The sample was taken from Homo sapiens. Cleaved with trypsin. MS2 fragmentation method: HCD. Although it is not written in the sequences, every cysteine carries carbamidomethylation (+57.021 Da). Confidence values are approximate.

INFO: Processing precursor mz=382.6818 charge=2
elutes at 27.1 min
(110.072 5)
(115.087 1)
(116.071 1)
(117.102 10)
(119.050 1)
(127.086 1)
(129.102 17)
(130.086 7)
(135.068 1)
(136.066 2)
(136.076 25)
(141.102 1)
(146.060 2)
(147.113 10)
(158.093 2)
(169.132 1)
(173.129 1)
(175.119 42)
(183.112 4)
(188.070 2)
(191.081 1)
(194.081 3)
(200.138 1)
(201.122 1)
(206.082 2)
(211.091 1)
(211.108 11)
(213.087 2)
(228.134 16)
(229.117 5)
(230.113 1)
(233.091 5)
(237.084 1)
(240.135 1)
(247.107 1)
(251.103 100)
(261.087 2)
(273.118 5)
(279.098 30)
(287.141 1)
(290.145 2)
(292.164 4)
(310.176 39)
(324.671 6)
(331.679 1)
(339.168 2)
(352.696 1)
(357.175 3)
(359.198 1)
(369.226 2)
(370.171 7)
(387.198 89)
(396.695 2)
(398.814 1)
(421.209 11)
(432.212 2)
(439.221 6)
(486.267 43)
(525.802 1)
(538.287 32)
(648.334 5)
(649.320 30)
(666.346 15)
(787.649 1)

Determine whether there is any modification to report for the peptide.
No modification to report.

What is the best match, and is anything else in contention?
  DYVPDR, very high

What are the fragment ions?
136.076 [imm(Y)], 158.093 [y1-NH3], 175.119 [y1], 213.087 [PD internal], 251.103 [a2], 261.087 [b2-H2O], 273.118 [y2-NH3], 279.098 [b2], 290.145 [y2], 370.171 [y3-NH3], 387.198 [y3], 486.267 [y4]

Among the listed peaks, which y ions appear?
y1, y2, y3 and y4.

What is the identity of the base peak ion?
m/z 251.103 is due to a2, that is, the first 2 residues (DY), charge 1+, minus CO.

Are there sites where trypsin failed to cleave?
No site was missed.